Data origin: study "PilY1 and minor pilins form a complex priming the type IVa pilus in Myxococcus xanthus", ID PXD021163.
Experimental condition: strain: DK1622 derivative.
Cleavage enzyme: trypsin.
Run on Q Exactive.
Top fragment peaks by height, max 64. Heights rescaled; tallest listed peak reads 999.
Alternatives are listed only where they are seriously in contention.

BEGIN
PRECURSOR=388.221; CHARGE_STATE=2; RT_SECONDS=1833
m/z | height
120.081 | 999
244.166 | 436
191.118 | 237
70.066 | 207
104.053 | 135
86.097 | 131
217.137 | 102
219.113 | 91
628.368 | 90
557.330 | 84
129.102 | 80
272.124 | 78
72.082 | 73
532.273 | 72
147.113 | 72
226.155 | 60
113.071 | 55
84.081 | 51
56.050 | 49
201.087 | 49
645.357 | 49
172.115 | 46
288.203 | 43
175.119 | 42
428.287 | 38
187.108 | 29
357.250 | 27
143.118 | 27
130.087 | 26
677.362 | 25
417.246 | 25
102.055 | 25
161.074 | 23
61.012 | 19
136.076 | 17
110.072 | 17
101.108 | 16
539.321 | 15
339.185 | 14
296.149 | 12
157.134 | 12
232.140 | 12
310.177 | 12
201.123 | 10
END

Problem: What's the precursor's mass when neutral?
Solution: 774.427 Da, found by subtracting 1.00728 from the m/z and multiplying the difference by 2.

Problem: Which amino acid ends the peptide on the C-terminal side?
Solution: K (lysine).

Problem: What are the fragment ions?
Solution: 147.11: y1 | 244.17: y2 | 357.25: y3 | 428.29: y4 | 557.33: y5 | 628.37: y6 | 219.11: b2 | 532.27: b5 | 129.10: y1-H2O | 130.09: y1-NH3 | 226.16: y2-H2O | 539.32: y5-H2O | 191.12: a2 | 201.09: int AE | 272.12: int AEA | 70.07: imm P | 84.08: imm K-NH3 | 86.10: imm L/I | 101.11: imm K | 102.06: imm E | 120.08: imm F

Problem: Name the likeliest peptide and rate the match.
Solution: FAEALPK (almost certain, 99%)